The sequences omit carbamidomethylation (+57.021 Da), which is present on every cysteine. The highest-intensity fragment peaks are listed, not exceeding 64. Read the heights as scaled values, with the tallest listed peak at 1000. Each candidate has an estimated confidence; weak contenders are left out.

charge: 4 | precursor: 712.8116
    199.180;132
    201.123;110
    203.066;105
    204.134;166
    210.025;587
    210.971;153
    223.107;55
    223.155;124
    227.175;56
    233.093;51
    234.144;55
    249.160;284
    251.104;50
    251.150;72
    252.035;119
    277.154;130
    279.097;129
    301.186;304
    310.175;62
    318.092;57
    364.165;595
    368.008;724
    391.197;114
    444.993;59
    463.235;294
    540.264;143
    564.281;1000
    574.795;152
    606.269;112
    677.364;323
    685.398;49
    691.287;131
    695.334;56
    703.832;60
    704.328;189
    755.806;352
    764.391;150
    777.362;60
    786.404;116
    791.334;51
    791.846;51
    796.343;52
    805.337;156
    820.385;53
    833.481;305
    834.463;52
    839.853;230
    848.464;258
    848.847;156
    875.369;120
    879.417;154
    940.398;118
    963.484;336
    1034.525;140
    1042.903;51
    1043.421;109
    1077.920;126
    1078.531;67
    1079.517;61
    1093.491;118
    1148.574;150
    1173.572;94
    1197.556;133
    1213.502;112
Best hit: YDSSQGKYEHADEVSASDDSITVCGK, almost certain, 99%
Elemental formula: C117H178N32O49S
Calculated mass: 2847.2141 Da
Precursor mass error: +1.1 ppm
Explained intensity: 40%
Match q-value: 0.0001
What each peak is:
204.13	y2
251.10	a2
279.10	b2
318.09	int SDD
364.17	y3
463.24	y4
564.28	y5
677.36	y6
691.29	b12^2
755.81	b13^2
764.39	y7
791.85	y15^2
796.34	b14-H2O^2
805.34	b14^2
839.85	b15-H2O^2
848.85	b15^2
875.37	b16-H2O^2
879.42	y8
1042.90	b19^2
1077.92	b20-NH3^2

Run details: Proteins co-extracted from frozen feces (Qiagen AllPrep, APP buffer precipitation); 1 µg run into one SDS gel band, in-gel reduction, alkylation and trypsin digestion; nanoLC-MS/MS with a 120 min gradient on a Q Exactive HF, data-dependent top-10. Sample conditions: organism: human gut metagenome; material: feces; clinical group: healthy; extract: protein fraction from sequential DNA/RNA/protein extraction, in-gel tryptic digest. Cleaved with trypsin. Spectra were acquired on Q Exactive HF.